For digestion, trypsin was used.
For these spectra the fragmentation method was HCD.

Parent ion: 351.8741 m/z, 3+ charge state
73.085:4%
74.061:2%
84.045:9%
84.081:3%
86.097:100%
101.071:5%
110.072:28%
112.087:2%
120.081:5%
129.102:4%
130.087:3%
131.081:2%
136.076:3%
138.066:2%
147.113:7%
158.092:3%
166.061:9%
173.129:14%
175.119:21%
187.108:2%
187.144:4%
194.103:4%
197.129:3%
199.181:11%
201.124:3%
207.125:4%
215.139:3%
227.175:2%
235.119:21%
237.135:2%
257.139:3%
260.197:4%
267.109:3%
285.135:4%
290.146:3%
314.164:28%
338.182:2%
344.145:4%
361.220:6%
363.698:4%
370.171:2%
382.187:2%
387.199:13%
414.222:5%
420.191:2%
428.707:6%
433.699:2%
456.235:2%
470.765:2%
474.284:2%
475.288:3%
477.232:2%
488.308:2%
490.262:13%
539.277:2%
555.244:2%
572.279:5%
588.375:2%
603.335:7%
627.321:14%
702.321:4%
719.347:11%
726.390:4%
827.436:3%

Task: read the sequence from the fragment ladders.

In neutral form, the 3+ precursor at m/z 351.8741 has a mass of 1052.600 Da.

Reading from the C-terminal end, the y series starts at water plus a proton (19.018):
y1 175.119: +156.101 = R
y3 361.220: +186.101 = maybe S + V; order not shown
y4 490.262: +129.042 = E
y5 627.321: +137.059 = H
y6 726.390: +99.069 = V
y7 827.436: +101.046 = T
Step from the last y ion to MH+: 226.17 = perhaps L/I + L/I

Combined: [gap 226.17]TVHE[gap 186.101]R. These steps give only the mass of each gap.

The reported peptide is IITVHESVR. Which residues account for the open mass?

226.17 Da is II, whose residues add up to 226.168.
186.101 Da is SV, whose residues add up to 186.100.
The whole peptide comes to 1052.598 Da, against 1052.600 measured.

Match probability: 99%
Annotated peaks: 86.10: Imm-L/I; 314.16: y5²⁺; 110.07: Imm-H; 175.12: y1; 173.13: int TV-CO; 627.32: y5; 490.26: y4; 199.18: a2; 84.05: Imm-E-H2O; 361.22: y3; 414.22: y7²⁺; 187.14: int IT-CO; 363.70: y6²⁺; 726.39: y6; 201.12: int TV; 197.13: int IT-H2O; 158.09: y1-NH3; 267.11: int HE; 827.44: y7; 215.14: int IT; 227.18: b2; 112.09: Imm-R-NH3; 470.77: y8²⁺; 187.11: int SV; 338.18: int TVH; 237.14: int VH; 74.06: Imm-T